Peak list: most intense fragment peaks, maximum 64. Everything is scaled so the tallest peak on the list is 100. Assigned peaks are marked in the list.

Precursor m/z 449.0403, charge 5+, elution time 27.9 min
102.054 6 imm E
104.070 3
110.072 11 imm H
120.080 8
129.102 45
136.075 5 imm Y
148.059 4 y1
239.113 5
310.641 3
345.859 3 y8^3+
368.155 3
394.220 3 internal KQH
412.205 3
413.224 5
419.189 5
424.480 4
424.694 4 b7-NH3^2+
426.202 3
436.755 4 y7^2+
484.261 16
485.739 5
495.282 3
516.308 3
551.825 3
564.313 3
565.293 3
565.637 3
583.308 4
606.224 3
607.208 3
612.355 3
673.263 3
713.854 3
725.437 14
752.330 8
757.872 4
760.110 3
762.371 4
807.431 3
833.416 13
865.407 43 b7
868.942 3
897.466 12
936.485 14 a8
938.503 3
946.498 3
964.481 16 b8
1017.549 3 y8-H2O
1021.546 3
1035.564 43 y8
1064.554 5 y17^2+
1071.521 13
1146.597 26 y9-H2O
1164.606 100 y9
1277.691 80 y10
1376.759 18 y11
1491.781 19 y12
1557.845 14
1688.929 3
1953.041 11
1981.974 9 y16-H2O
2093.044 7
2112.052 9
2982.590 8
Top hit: IKQHNEDVLEYKRRNGLE, very high, 99%
PTMs: none
Precursor mass error: -0.5 ppm
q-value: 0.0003
Neutral mass: 2240.165 Da
Order not shown by the fragments: K2-E6, K12-L17

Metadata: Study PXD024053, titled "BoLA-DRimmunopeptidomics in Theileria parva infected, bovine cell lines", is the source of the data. Organism: Bos taurus. Keep in mind that nobody digested this sample with a protease before measuring it.